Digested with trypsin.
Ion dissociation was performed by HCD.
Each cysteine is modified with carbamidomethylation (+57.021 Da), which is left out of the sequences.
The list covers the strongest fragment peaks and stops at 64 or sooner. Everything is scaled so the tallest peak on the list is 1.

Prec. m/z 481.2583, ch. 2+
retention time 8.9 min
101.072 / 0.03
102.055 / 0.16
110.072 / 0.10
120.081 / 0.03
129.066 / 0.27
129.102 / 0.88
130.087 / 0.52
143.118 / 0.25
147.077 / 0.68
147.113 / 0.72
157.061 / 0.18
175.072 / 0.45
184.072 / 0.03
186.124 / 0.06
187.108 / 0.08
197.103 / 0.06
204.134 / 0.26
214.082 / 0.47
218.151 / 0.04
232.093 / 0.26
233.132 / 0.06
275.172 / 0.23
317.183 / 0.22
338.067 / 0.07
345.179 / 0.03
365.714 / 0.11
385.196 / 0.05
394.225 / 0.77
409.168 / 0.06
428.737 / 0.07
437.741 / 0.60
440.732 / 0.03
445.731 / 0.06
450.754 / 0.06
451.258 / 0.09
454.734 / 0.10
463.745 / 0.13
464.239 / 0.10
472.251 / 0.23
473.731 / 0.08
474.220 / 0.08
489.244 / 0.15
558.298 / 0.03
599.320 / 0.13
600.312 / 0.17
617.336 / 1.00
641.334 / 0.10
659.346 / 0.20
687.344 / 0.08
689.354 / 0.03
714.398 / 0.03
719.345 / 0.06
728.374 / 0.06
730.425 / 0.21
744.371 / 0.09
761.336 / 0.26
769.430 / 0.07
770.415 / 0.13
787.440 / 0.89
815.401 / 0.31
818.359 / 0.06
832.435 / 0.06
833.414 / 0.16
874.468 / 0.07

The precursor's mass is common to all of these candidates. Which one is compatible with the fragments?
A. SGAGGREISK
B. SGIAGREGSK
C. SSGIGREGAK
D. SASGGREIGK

Result: C, SSGIGREGAK. Matches among the b and y ions: 5 for A, 5 for B, 17 for C and 5 for D.

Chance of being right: 99%
Annotated peaks: 147.113 = y(1); 218.151 = y(2); 275.172 = y(3); 617.336 = y(6); 730.425 = y(7); 365.714 = y(7)^2; 787.440 = y(8); 394.225 = y(8)^2; 874.468 = y(9); 437.741 = y(9)^2; 175.072 = b(2); 232.093 = b(3); 345.179 = b(4); 558.298 = b(6); 687.344 = b(7); 744.371 = b(8); 815.401 = b(9); 129.102 = y(1)-H2O; 130.087 = y(1)-NH3; 599.320 = y(6)-H2O; 600.312 = y(6)-NH3; 769.430 = y(8)-H2O; 770.415 = y(8)-NH3; 428.737 = y(9)-H2O^2; 157.061 = b(2)-H2O; 214.082 = b(3)-H2O; 147.077 = a(2); 317.183 = a(4); 659.346 = a(7); 472.251 = precursor-H2O^2; 101.072 = int. GA-CO; 129.066 = int. GA; 102.055 = Imm-E